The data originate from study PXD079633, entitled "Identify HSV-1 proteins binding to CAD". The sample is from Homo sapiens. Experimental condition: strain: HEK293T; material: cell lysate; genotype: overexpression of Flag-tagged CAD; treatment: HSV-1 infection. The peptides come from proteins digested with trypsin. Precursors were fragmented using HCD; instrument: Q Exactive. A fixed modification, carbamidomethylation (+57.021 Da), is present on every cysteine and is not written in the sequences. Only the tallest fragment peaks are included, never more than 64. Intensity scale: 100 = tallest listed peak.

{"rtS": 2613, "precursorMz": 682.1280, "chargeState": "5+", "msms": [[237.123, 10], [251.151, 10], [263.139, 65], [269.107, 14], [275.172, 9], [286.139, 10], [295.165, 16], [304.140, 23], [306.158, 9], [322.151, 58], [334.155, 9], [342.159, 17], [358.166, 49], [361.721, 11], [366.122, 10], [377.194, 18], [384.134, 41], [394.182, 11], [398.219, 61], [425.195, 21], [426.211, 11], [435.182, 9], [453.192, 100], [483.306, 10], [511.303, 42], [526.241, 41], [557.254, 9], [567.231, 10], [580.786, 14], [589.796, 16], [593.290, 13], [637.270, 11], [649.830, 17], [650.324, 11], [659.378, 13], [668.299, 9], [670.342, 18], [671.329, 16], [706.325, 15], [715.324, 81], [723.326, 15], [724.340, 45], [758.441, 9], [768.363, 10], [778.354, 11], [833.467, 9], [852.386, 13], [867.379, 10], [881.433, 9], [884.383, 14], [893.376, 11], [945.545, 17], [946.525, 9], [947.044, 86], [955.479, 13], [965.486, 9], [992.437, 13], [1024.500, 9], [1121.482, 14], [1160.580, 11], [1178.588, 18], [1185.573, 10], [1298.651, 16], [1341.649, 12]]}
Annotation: {"263.14": "y2+", "304.14": "internal PSH-H2O", "322.15": "internal PSH", "358.17": "y6++", "394.18": "y3+", "398.22": "b3+", "453.19": "internal HEW", "483.31": "a4+", "511.30": "b4+", "580.79": "b10-H2O++", "589.80": "b10++", "671.33": "b11++", "715.32": "y6+", "833.47": "b7+", "1160.58": "b10-H2O+", "1178.59": "b10+", "1341.65": "b11+"}
Interpretation: IFHLPPQEDTYVEVDLEHEWTIPSHMPF (probable, 90%)
Chemical formula: C159H224N36O46S | Explained intensity: 45% | Backbone bonds with an ion: 8 of 27 | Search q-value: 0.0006 | Protein: Multifunctional protein CAD (CAD, P27708) | Organism: Homo sapiens | Measured neutral mass: 3405.604 Da